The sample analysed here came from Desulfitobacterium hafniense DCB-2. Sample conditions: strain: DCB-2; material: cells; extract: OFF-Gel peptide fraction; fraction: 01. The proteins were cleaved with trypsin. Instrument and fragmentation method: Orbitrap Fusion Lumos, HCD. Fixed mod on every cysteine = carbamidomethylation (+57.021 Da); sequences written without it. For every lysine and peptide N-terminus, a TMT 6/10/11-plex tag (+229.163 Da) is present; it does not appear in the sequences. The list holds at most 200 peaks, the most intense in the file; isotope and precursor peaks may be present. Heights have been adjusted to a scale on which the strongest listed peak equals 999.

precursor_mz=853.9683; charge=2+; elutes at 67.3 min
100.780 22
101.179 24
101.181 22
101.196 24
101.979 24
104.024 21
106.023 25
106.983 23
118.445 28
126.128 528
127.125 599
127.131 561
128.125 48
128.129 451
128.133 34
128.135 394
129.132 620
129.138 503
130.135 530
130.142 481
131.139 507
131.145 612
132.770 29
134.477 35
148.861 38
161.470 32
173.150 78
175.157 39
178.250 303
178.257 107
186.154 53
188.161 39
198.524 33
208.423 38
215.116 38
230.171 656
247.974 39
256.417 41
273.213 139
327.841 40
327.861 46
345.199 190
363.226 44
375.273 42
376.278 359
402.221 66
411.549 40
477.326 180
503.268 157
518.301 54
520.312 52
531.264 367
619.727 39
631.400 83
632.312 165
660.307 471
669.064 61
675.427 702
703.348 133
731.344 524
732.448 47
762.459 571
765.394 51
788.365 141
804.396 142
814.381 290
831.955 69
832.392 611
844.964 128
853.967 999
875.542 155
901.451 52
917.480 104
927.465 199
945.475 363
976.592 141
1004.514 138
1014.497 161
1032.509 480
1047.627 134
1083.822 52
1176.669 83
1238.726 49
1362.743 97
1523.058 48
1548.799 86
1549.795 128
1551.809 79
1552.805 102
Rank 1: DGEEATLSPTTK
Confidence: 99%
Other contenders: none
PTMs: only the fixed ones | Share of listed intensity explained: 84% | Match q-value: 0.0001 | From protein: Carboxyl-terminal protease (Dhaf_4739, B8FYY2) | Protein positions: 366-377 | Organism: Desulfitobacterium hafniense | Observed mass: 1705.922 Da | Residues the ladder does not order: P9-T10
Peak labels: 853.967 precursor²⁺, 675.427 y4, 230.171 intact tag, 129.132 tag reporter, 131.145 tag reporter, 832.392 b6, 127.125 tag reporter, 762.459 y5, 127.131 tag reporter, 130.135 tag reporter, 126.128 tag reporter, 731.344 b5, 131.139 tag reporter, 129.138 tag reporter, 130.142 tag reporter, 1032.509 b8, 660.307 b4, 128.129 tag reporter, 128.135 tag reporter, 531.264 b3, 945.475 b7, 376.278 y1, 814.381 b6-H2O, 927.465 b7-H2O, 345.199 b1, 477.326 y2, 632.312 a4, 1014.497 b8-H2O, 503.268 a3, 875.542 y6, 804.396 a6, 976.592 y7, 1004.514 a8, 1047.627 y8, 703.348 a5, 844.964 precursor-H2O²⁺, 917.480 a7, 1362.743 y11, 1176.669 y9, 402.221 b2, 128.125 tag reporter, 128.133 tag reporter